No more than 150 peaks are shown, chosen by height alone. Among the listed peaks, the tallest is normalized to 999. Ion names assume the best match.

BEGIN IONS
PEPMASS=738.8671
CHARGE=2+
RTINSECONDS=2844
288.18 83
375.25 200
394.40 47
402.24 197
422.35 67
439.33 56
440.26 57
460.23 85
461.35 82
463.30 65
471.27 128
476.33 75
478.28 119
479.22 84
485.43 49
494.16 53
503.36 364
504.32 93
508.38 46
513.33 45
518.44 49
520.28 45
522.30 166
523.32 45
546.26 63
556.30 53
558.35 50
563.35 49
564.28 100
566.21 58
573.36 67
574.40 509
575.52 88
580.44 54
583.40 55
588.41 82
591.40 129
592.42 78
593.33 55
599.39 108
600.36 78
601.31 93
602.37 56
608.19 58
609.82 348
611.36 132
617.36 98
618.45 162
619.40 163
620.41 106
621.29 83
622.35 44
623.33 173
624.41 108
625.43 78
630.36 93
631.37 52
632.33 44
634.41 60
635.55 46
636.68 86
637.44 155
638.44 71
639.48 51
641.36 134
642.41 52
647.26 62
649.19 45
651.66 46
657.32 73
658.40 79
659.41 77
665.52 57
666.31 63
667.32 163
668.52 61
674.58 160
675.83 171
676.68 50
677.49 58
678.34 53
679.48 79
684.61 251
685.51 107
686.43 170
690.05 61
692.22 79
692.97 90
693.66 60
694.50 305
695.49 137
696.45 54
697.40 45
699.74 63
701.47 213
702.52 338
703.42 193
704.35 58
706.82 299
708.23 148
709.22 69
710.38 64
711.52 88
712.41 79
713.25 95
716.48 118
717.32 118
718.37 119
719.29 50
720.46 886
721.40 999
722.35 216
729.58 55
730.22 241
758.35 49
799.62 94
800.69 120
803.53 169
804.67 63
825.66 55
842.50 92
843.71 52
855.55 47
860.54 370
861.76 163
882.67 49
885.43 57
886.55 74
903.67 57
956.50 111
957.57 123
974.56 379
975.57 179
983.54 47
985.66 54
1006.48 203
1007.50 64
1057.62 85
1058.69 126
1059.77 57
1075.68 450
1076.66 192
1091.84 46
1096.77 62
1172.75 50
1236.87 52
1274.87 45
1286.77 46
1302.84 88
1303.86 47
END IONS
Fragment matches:
y2 +LR 288.18
y4 +TN 503.36
y5 +A 574.40
y6 +Q 702.52
y7 +T 803.53
y8 +G 860.54
y9 +N 974.56
y10 +T 1075.68
y11(2+) +C(cam) 618.45
b6 617.36
y8-18 842.50
y13-18(2+) 694.50
b6-18 599.39
b7-17 657.32
b8-17 758.35
b9-18 885.43
b10-18 956.50
b4 or y3 402.24
y9-17 or b10-17 957.57
y10-18 or b11-18 1057.62
precursor-18(2+) 730.22
y4 M+1 504.32
y5 M+1 575.52
y6 M+1 703.42
y7 M+1 804.67
y9 M+1 975.57
y10 M+1 1076.66
Candidate sequences:
#1 AGLC(cam)TNGTQATNLR (very high, 99%)
Mods: carbamidomethylation on C4
Elemental formula: C58H101N21O22S
Error: +3.1 ppm
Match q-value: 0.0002
Protein match: Lipoprotein (MXAN_0976, Q1DDN6)
Position in protein: 129-142
Species: Myxococcus xanthus
Precursor neutral mass: 1475.720 Da
Stretches of unproven order: A1-L3, T11-N12, L13-R14

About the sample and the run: Sample origin: Myxococcus xanthus DK 1622. Conditions of this sample: strain: DK1622; material: colony cells from interaction zone; medium: CTT agar (1.5%); pairing: wild type with wild type (non-boundary); genotype: wild type. The proteins underwent trypsin digestion. The spectra come from LTQ Orbitrap Velos, and fragmentation was by CID. MS2 resolution: low (0.5 m/z tolerance).